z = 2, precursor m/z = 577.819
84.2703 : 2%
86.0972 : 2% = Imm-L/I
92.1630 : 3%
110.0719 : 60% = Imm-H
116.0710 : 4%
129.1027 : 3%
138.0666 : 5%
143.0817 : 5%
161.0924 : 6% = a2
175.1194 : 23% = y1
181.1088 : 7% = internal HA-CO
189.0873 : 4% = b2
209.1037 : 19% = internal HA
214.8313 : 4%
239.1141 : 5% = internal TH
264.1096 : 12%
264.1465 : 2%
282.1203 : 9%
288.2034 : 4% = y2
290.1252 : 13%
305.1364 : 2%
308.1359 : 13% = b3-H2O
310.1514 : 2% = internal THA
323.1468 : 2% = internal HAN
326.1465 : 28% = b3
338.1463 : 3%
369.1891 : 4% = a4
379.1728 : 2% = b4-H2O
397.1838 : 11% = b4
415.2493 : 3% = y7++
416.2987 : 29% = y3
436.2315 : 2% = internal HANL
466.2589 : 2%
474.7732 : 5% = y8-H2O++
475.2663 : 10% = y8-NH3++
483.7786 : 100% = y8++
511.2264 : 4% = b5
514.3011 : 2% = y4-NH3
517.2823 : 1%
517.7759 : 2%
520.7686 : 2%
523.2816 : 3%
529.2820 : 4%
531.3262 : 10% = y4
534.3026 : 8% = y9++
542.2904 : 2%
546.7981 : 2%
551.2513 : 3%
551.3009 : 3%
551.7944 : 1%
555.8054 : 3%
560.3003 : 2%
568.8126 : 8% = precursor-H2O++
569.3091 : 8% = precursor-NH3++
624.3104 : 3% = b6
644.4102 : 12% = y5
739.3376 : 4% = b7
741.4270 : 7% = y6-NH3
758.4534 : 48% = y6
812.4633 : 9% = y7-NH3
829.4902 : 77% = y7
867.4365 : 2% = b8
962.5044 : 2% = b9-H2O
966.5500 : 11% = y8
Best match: STHANLDKIR (very strong)
PTMs: none; Elemental formula: C48H83N17O16; Intensity explained: 85%; Bonds covered: 9 of 9; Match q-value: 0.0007; From protein: Hydroxylamine dehydrogenase (hao, A0A0S4KTM8); Protein positions: 120-129; Taxon: Candidatus Nitrospira; Neutral mass: 1153.623 Da; Order not shown by the fragments: none

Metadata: organism=Candidatus Nitrospira inopinata. Digestion of the proteins employed trypsin. Fragmentation by HCD; spectra measured on Q Exactive HF.